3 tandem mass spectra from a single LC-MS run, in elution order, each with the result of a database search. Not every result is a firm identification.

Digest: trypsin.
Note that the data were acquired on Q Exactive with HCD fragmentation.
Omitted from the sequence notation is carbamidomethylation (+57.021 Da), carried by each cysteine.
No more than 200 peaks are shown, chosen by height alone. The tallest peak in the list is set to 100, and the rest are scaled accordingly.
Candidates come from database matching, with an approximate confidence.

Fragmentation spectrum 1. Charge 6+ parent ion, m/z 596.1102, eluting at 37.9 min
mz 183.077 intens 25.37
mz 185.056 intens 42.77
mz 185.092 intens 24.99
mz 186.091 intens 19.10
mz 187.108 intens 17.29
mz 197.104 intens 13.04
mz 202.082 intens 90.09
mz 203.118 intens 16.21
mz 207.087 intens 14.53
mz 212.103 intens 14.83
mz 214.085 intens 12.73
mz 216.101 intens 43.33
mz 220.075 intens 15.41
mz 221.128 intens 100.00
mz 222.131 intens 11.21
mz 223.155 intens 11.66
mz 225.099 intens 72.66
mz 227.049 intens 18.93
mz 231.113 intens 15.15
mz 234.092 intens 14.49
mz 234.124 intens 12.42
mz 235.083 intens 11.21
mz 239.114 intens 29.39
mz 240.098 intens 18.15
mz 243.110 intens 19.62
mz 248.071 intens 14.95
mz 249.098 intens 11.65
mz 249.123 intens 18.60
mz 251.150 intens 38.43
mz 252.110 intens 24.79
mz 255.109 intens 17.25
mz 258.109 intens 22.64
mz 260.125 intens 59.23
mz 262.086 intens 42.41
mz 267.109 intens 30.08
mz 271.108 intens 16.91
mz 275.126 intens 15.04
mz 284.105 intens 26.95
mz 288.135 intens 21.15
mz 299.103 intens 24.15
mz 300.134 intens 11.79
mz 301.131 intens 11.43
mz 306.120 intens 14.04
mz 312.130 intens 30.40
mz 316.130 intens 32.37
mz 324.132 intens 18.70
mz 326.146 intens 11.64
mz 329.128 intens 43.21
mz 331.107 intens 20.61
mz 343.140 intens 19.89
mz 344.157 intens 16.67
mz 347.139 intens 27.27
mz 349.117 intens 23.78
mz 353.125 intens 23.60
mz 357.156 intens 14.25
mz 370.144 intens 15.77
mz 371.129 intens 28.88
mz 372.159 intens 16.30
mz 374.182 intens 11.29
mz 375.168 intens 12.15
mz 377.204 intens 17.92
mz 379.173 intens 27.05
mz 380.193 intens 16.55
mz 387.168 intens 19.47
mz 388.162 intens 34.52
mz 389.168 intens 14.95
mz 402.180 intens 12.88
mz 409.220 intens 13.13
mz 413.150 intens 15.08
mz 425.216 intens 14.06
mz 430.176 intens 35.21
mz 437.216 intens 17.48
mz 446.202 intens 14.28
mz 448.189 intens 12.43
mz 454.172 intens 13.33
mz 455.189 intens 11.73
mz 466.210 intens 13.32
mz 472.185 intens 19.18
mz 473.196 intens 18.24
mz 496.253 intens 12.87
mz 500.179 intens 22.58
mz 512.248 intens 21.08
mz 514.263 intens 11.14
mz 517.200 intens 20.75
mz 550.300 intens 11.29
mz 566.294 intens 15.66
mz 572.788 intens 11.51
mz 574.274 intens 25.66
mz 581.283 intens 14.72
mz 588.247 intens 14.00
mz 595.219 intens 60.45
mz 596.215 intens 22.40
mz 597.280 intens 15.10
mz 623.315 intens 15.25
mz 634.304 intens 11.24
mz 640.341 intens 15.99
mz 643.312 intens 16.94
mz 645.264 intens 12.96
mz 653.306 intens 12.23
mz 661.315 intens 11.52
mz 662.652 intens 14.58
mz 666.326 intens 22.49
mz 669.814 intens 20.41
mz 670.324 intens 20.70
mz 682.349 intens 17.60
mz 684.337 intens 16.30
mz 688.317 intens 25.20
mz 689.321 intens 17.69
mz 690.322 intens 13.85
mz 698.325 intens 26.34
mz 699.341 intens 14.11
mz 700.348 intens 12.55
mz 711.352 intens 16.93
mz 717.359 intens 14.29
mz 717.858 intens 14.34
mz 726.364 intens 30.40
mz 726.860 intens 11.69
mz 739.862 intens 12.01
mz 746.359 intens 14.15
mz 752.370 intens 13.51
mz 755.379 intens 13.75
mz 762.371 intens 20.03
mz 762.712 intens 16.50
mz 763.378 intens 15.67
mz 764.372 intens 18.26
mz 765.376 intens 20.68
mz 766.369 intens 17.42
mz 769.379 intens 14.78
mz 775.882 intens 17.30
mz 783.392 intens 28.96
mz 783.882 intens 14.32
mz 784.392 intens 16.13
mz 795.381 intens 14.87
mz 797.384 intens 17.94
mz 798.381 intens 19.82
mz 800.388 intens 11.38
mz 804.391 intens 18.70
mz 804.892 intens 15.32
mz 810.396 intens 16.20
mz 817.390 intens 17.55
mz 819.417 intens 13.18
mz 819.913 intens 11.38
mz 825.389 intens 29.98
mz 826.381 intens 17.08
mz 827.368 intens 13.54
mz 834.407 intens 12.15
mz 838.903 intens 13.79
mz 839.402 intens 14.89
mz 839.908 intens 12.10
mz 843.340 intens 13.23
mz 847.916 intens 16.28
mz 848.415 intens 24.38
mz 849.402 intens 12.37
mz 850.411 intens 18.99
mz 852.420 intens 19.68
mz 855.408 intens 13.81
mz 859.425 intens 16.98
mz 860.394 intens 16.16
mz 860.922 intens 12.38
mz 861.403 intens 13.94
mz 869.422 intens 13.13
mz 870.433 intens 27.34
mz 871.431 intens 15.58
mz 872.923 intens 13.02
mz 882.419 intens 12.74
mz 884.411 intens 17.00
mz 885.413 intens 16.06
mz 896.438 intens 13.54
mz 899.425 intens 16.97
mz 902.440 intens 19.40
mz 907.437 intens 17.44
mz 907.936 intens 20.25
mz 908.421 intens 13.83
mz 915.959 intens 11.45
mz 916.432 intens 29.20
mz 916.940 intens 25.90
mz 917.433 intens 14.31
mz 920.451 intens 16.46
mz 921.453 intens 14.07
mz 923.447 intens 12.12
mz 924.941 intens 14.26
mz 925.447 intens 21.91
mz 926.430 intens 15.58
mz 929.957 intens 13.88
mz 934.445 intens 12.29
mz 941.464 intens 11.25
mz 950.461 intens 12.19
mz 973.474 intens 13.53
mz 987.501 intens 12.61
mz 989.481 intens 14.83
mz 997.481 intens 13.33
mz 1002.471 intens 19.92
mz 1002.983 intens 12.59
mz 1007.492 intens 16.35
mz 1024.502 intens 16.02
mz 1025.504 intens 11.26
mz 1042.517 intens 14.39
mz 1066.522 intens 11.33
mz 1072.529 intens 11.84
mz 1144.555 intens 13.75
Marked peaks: -
Assignment: no reliable match

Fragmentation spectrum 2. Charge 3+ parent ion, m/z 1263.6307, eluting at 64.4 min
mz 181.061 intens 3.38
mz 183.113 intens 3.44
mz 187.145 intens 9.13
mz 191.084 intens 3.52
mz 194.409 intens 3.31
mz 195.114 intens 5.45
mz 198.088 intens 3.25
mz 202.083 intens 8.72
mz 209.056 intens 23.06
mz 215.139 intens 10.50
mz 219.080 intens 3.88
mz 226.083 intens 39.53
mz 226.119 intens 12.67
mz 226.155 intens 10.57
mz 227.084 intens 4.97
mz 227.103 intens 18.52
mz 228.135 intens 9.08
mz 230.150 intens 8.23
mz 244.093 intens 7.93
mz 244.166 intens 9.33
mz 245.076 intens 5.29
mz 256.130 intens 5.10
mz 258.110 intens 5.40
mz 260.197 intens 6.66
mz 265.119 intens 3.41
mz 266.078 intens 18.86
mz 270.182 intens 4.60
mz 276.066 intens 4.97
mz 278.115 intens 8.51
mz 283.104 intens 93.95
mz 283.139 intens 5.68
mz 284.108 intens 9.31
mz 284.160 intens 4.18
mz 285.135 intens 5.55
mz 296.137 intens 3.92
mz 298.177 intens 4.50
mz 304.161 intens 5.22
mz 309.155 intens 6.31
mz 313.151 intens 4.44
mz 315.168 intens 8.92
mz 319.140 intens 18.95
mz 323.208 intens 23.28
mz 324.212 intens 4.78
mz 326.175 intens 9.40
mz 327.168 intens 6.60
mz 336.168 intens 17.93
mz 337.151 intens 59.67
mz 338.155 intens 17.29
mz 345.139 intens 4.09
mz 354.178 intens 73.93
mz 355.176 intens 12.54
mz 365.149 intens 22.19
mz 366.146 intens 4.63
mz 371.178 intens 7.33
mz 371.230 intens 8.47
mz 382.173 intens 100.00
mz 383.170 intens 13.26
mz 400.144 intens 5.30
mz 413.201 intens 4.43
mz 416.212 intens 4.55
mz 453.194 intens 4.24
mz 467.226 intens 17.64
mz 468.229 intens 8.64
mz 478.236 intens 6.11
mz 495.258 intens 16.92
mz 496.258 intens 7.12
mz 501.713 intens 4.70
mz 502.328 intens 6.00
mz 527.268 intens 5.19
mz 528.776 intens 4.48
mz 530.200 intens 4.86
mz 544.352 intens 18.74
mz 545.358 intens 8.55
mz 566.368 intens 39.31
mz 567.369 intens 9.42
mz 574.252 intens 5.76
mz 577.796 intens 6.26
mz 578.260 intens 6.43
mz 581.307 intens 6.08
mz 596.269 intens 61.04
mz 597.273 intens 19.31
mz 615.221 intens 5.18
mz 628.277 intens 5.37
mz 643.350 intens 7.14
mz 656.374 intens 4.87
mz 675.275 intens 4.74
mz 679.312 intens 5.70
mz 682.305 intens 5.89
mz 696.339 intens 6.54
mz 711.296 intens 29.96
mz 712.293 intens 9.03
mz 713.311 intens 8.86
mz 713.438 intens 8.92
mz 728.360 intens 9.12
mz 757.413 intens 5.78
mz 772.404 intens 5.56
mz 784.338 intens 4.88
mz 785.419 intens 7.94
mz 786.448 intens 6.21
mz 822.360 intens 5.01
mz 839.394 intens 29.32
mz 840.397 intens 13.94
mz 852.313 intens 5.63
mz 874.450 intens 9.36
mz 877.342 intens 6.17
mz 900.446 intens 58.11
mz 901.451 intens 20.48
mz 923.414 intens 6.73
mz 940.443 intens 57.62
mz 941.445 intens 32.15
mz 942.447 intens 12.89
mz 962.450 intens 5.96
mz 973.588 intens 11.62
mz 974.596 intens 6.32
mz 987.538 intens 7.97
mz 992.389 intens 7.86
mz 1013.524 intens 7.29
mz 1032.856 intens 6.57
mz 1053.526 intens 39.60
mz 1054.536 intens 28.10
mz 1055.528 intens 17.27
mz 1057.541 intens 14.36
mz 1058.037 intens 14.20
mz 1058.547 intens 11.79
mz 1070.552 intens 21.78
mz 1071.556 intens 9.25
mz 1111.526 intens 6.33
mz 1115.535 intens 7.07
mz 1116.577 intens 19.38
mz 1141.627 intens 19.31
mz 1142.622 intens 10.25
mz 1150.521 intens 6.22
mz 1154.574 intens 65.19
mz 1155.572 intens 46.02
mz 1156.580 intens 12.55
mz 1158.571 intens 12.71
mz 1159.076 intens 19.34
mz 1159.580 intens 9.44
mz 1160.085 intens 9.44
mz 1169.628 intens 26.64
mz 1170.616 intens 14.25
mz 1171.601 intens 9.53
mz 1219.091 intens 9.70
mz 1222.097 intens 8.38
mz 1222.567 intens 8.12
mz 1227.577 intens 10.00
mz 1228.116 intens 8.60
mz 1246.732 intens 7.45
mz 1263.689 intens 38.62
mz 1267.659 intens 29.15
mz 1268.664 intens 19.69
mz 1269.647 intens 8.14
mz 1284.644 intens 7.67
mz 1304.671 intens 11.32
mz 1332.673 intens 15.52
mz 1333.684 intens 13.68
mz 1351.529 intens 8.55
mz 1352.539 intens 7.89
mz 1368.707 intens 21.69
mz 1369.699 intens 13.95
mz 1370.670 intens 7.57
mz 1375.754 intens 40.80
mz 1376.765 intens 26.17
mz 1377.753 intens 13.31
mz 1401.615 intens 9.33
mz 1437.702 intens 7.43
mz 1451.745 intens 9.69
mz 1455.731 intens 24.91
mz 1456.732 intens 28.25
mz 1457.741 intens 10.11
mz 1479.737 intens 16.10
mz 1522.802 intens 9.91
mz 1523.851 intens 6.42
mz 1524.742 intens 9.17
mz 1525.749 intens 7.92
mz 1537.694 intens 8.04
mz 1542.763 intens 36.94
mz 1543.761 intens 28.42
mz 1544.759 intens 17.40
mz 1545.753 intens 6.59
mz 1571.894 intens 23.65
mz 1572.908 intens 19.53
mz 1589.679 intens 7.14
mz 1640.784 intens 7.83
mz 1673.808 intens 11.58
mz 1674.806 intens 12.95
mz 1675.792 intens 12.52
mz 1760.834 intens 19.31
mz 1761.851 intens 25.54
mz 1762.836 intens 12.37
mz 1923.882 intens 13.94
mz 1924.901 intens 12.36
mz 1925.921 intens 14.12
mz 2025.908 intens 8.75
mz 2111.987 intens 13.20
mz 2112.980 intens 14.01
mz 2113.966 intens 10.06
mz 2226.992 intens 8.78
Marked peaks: y2 260.197, y4 502.328, y13 1375.754, y14 1522.802, y21++ 1228.116, b6 656.374, b7 785.419, b8 900.446, b9 1013.524, b10 1070.552, b11 1169.628, b12 1332.673, y3-H2O 371.230, y19-H2O++ 1057.541, y21-H2O++ 1219.091, b2-H2O 183.113, b10-NH3 1053.526, b10-NH3++ 527.268, a11 1141.627, b8 M+1 901.451, b10-NH3 M+1 1054.536, y19-H2O++ M+1 1058.037, y19-H2O++ M+2 1058.547, b10 M+1 1071.556, a11 M+1 1142.622, b12 M+1 1333.684, y13 M+1 1376.765
Assignment: ISRVEAEDLGVYYCWQGTHFPQTFGGGTKLEIK at M+2 - 90%

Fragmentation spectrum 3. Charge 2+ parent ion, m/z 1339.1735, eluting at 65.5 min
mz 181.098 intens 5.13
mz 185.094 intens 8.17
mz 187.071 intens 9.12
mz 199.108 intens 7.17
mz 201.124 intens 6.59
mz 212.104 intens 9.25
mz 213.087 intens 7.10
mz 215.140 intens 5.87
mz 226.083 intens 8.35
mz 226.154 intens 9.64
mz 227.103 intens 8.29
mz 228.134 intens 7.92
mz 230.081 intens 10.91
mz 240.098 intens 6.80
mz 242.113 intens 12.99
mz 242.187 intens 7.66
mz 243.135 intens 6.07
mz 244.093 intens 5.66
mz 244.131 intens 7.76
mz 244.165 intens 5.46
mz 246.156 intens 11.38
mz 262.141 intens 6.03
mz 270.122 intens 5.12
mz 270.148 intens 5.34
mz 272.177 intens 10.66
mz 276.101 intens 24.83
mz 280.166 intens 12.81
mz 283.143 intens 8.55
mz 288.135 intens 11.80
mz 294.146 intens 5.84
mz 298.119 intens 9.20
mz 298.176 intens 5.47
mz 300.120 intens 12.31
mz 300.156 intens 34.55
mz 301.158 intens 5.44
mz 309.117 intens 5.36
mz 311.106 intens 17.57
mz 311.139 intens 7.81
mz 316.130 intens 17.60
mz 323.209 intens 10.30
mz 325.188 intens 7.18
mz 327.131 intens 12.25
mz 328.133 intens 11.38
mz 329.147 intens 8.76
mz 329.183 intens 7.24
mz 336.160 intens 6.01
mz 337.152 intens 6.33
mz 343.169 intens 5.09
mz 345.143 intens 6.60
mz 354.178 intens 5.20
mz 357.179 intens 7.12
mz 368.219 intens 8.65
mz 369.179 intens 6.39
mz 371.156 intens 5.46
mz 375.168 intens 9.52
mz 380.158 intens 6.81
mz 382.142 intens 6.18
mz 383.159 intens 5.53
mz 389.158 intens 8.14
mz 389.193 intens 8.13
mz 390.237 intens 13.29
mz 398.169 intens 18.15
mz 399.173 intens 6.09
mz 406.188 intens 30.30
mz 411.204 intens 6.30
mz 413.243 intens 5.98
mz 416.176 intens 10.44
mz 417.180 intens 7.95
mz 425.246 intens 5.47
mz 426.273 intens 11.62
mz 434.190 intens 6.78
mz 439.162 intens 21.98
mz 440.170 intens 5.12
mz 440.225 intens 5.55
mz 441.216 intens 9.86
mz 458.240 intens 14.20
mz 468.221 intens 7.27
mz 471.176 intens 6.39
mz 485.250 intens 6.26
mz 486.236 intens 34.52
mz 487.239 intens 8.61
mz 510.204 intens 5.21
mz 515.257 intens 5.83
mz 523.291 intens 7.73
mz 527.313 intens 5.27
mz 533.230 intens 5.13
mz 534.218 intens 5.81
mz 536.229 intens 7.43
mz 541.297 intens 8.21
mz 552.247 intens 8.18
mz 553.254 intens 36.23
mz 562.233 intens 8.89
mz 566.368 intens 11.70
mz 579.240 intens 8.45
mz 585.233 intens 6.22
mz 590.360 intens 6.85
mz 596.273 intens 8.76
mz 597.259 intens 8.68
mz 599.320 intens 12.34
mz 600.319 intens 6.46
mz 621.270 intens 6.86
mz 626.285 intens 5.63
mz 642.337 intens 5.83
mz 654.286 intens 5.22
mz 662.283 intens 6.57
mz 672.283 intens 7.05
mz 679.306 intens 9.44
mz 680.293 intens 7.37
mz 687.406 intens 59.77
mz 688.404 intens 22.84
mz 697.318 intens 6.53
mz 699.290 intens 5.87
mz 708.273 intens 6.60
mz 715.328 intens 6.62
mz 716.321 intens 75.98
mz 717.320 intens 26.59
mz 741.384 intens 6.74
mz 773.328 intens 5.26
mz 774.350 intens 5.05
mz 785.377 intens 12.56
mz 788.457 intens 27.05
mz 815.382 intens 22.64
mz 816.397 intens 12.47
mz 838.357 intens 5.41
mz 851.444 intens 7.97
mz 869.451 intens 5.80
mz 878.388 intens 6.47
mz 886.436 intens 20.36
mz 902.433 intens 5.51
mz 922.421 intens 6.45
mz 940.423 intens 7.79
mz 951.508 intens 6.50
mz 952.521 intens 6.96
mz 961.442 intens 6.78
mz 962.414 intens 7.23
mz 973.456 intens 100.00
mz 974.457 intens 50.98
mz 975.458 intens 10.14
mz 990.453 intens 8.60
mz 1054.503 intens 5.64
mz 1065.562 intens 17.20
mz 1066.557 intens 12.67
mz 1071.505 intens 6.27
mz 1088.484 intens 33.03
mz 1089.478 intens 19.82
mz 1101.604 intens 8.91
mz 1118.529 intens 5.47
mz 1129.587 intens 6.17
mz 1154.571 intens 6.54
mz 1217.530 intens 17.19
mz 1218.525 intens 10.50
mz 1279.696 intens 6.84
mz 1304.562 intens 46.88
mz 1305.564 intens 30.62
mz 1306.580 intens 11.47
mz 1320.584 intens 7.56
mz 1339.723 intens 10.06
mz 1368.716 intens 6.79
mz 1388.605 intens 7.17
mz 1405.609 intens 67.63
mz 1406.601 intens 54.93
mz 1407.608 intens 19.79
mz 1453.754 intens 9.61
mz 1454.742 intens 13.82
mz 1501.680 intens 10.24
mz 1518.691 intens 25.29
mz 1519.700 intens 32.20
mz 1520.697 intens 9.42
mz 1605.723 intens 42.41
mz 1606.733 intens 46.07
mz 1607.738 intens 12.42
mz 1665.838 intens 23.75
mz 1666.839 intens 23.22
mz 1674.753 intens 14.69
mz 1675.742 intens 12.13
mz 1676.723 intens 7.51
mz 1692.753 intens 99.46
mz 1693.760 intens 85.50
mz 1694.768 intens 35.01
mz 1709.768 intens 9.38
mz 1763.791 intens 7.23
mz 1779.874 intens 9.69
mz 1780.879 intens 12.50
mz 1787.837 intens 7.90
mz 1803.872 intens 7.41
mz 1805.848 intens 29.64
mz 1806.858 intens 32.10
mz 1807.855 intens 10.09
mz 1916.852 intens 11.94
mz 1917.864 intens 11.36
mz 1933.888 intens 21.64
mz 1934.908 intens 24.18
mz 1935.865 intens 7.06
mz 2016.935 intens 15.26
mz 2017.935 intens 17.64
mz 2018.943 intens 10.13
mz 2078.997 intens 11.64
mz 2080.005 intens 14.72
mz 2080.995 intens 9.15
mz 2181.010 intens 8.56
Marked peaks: y2 262.141, y3 390.237, y5 590.360, y6 687.406, y7 788.457, y8 951.508, y9 1065.562, y11 1279.696, y13 1453.754, y15 1665.838, y16 1779.874, b3 300.156, b4 486.236, b5 599.320, b7 785.377, y2-H2O 244.131, b4-H2O 468.221, a4 458.240, b3 M+1 301.158, b4 M+1 487.239, b5 M+1 600.319, y6 M+1 688.404, y9 M+1 1066.557, y15 M+1 1666.839, y16 M+1 1780.879
Assignment: GLEWIGEINPDSSTINYTPSLKDK - 90%